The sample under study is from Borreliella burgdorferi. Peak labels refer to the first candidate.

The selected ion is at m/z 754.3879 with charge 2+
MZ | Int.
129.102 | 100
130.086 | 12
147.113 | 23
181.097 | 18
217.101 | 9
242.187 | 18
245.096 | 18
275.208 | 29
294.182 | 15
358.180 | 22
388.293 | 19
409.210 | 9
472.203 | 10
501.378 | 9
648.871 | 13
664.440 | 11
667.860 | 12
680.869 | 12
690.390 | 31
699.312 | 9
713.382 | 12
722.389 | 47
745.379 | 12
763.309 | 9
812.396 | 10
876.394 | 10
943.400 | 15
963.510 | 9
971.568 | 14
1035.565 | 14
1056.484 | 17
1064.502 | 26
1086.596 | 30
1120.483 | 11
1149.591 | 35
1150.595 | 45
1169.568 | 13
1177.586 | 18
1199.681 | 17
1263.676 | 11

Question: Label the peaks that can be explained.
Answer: y1-18 at 129.102, y1-17 at 130.086, y1 at 147.113, b2-64 at 181.097, a2 at 217.101, b2 at 245.096, y2 at 275.208, b3-64 at 294.182, b3 at 358.180, y3 at 388.293, b4-64 at 409.210, y4 at 501.378, y11-64^2+ at 648.871, y5 at 664.440, y11^2+ at 680.869, precursor-64^2+ at 722.389, precursor-18^2+ at 745.379, b8-64 at 943.400, y8-64 at 971.568, y8 at 1035.565, b9-64 at 1056.484, y9-64 at 1086.596, b9 at 1120.483, y9 at 1150.595, b10-64 at 1169.568, y10-64 at 1199.681, y10 at 1263.676

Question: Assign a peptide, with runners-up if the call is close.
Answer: M[Oxidation]PIDSM[Oxidation]HYILKK
ID confidence: 99%
Lower-ranked matches: none

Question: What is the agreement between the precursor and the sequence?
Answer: Taking 754.3860 as the calculated m/z, the error equals +2.5 ppm.

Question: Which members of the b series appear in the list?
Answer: b2, b3 and b9.